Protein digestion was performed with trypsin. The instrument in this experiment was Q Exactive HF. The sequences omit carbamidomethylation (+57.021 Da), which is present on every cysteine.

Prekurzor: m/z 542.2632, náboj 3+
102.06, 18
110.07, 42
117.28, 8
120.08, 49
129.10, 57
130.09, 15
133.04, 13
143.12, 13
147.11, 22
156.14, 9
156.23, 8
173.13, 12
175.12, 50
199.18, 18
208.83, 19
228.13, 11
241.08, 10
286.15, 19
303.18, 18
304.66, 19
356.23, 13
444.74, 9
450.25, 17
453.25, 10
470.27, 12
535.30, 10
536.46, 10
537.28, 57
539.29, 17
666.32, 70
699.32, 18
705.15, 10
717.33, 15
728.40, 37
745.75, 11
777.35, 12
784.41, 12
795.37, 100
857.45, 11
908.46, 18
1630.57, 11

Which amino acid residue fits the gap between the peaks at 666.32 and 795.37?
The match is glutamate (E): gap 129.05, residue mass 129.04.

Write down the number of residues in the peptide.
Its length is 13 residues.

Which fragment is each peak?
y(1) +R	175.12
y(2) +Q	303.18
y(3) +F	450.25
y(4) +S	537.28
y(5) +E	666.32
y(6) +E	795.37
y(7) +I	908.46
b(3) +KNI	356.23
b(4) +N	470.27
b(6) +CS	717.33
y(2)-NH3	286.15
y(6)-H2O	777.35
b(4)-NH3	453.25
b(6)-H2O	699.32
internal-NI	228.13
Imm-E	102.06
Imm-F	120.08
Imm-C(cam)	133.04

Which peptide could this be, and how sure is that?
KNINCSIEESFQR
Confidence in the match: confident